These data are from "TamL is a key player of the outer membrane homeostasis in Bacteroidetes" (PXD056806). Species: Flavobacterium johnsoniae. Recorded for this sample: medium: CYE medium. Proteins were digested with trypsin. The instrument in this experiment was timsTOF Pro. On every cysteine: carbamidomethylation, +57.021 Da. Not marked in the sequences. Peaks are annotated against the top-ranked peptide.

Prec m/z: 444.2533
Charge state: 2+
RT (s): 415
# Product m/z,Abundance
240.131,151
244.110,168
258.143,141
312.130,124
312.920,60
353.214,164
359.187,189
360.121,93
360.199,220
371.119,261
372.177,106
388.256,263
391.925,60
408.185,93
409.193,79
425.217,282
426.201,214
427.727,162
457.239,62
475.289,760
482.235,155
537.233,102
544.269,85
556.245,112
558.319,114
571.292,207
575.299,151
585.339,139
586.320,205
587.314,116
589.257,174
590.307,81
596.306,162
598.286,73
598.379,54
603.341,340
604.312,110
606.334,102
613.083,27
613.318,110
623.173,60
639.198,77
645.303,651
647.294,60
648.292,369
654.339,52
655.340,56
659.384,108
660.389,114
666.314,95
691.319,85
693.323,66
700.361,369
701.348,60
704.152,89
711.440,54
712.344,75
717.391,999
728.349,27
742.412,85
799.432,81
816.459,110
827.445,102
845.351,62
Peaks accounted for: y6 717.391, y4 475.289, y6-NH3 700.361, y5 603.341, y3 388.256, y5-NH3 586.320, b6-NH3 596.306, b5-H2O 482.235, y2-NH3 258.143, y5-H2O 585.339, y7 816.459, y7-NH3 799.432, internal-QSLQ 457.239
Best hit: AVNQSLQK (confidence 99%)
Modifications: none; Bond coverage: 5 of 7; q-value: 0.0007